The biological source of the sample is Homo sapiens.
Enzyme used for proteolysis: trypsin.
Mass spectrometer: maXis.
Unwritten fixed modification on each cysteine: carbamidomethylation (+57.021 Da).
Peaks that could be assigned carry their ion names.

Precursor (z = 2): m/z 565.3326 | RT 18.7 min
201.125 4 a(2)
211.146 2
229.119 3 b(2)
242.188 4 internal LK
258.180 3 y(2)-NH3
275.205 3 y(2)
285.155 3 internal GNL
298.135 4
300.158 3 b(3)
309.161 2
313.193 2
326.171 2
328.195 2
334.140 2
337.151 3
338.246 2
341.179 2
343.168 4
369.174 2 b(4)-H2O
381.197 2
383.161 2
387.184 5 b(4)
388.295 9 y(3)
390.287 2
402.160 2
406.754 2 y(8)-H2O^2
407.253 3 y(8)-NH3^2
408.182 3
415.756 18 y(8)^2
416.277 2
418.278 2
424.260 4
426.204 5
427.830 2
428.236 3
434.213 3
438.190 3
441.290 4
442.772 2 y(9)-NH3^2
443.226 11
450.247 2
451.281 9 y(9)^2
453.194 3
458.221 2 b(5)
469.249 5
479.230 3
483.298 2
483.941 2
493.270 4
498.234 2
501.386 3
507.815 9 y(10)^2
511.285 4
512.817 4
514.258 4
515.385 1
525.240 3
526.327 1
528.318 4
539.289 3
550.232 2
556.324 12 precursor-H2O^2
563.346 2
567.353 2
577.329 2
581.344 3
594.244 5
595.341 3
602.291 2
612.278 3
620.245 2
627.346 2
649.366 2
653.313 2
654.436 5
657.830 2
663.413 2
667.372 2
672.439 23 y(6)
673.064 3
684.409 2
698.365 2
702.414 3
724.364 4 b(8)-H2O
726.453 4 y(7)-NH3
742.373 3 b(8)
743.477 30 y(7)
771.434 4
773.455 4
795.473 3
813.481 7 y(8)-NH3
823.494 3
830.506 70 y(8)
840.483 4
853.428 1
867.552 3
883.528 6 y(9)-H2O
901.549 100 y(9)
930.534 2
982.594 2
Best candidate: DLASAGNLLKK (99%)
Mods: none
Bond coverage: 7 of 10
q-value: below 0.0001
Neutral mass: 1128.651 Da
Residues whose order the peaks leave open: G6-L8